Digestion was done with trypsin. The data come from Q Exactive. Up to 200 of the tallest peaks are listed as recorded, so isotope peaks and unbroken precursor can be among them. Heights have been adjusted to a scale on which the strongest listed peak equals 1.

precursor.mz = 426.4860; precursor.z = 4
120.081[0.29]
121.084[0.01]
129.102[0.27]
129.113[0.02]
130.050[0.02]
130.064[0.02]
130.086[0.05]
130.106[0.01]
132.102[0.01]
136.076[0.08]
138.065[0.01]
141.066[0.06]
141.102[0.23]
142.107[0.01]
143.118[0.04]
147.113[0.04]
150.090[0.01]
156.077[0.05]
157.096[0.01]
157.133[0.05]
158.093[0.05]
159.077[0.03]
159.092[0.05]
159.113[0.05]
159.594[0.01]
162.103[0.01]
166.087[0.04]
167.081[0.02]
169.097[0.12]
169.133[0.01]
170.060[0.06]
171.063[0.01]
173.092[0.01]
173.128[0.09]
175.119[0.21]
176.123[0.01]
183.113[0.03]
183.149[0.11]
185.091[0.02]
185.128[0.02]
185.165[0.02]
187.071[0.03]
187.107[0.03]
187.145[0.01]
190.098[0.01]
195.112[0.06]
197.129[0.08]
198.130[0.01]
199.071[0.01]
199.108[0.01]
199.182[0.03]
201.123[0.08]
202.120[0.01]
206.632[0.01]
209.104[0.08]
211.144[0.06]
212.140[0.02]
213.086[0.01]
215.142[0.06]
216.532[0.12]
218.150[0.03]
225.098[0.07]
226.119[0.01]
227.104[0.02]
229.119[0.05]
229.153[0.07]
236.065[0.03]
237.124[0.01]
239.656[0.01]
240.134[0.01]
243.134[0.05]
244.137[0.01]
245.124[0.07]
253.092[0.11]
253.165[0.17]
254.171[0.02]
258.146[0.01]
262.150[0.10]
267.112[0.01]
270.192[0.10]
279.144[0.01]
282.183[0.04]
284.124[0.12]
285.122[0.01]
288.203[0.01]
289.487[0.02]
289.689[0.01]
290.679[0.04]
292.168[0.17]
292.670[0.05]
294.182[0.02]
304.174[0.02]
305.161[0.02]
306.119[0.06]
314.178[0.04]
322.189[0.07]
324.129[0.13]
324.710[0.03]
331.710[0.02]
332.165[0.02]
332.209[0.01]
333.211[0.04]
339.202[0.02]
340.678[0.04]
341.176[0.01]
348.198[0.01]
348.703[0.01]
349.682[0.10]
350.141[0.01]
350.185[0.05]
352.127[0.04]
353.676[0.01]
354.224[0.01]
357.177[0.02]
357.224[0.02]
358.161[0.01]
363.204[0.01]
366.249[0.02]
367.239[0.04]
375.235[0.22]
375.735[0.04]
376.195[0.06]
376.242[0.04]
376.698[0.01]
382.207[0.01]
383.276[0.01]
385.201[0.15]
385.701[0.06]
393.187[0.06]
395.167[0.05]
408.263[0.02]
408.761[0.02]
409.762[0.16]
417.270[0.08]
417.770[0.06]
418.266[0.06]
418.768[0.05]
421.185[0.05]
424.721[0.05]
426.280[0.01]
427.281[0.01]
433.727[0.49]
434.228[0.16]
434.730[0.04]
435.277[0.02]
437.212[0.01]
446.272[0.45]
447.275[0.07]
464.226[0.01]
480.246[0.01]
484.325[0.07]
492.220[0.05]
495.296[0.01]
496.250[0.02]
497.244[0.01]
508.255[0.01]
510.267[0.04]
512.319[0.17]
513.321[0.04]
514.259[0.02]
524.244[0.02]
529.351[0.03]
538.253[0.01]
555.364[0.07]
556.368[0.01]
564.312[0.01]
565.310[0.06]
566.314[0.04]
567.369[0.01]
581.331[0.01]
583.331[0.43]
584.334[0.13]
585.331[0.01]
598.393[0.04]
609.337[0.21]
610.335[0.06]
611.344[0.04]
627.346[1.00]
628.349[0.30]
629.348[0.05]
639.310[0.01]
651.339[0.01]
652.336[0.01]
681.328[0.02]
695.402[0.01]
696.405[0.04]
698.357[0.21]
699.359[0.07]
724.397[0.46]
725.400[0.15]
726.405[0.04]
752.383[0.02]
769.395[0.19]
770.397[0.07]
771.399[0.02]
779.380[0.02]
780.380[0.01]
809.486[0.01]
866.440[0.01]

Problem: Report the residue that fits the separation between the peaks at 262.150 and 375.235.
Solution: A difference of 113.085 is observed; it matches leucine or isoleucine (L/I), residue mass 113.084.

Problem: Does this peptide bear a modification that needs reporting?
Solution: No, none.

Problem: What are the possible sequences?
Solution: IRIEDPIPADHAISR 99%

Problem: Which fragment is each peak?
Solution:
129.113: R immonium
141.102: internal-PA-CO
142.107: internal-PA-CO 13C
157.133: internal-AI-CO
158.093: y1-NH3
159.077: internal-AD-CO
169.097: internal-PA
173.128: internal-IS-CO
175.119: y1
176.123: y1 13C
183.113: internal-IS-H2O
183.149: internal-PI-CO
185.091: internal-DP-CO
185.128: internal-AI
187.071: internal-AD
195.112: y5 3+
201.123: internal-IS
209.104: internal-HA
211.144: internal-PI
213.086: internal-DP
225.098: internal-DH-CO
243.134: internal-IE
244.137: internal-IE 13C
245.124: y2-NH3
253.092: internal-DH
253.165: b2-NH3
254.171: b2-NH3 13C
262.150: y2
270.192: b2
282.183: internal-IPA
284.124: internal-PAD
289.487: y8 3+
292.168: y5 2+
292.670: y5 2+ 13C
314.178: b5 2+
322.189: internal-HAI
324.129: internal-ADH
340.678: y6-H2O 2+
341.176: y6-H2O 2+ 13C
349.682: y6 2+
350.185: y6 2+ 13C
357.224: y3-H2O
358.161: internal-IED
366.249: b3-NH3
375.235: y3
376.195: y7-H2O 2+
376.242: y3 13C
376.698: y7-H2O 2+ 13C
383.276: b3
385.201: y7 2+
385.701: y7 2+ 13C
395.167: internal-ADHA
421.185: internal-PADH
424.721: y8-H2O 2+
433.727: y8 2+
434.228: y8 2+ 13C
434.730: y8 2+ 13C2
437.212: internal-DHAI
446.272: y4
447.275: y4 13C
484.325: a4
492.220: internal-PADHA
495.296: b4-NH3
512.319: b4
513.321: b4 13C
514.259: internal-RIED
583.331: y5
584.334: y5 13C
609.337: b5-H2O
610.335: b5-H2O 13C
611.344: b5-H2O 13C2
627.346: b5
628.349: b5 13C
629.348: b5 13C2
681.328: y6-NH3
696.405: a6
698.357: y6
699.359: y6 13C
724.397: b6
725.400: b6 13C
726.405: b6 13C2
769.395: y7
770.397: y7 13C
771.399: y7 13C2
866.440: y8

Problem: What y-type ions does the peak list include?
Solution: y1, y2, y3, y4, y5, y6, y7 and y8.

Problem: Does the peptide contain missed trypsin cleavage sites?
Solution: Yes; the enzyme missed 1, after R2.

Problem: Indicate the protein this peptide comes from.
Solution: FTHFS-domain-containing protein (CC77DRAFT_926730, A0A177E1U6, Alternaria alternata), residues 784 to 798; number of other genes with the same peptide: 1.